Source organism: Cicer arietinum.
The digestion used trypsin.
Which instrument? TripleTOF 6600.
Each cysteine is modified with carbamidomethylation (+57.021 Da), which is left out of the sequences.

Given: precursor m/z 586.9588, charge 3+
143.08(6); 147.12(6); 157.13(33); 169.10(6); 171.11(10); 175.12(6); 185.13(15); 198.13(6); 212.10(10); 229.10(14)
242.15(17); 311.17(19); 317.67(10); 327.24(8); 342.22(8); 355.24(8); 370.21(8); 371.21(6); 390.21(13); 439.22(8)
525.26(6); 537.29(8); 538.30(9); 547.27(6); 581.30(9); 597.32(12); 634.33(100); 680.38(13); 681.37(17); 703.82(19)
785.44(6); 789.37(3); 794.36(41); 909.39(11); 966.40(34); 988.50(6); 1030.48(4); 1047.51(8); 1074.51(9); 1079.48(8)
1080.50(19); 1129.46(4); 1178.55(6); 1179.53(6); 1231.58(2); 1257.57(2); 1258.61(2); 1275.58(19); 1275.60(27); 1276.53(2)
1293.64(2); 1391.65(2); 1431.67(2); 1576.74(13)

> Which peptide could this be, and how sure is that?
{"AAVGAPNVLGDCPFSQR": "99%"}

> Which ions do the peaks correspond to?
y5: 634.33
y6: 794.36
y8: 966.40
y11-NH3: 1275.58
int. PNV: 311.17
b3: 242.15
y3: 390.21
b8: 680.38
y7: 909.39
int. AV: 171.11
y5(2+): 317.67
b7: 581.30
b5: 370.21
y9: 1079.48
b2: 143.08
y1: 175.12
y10: 1178.55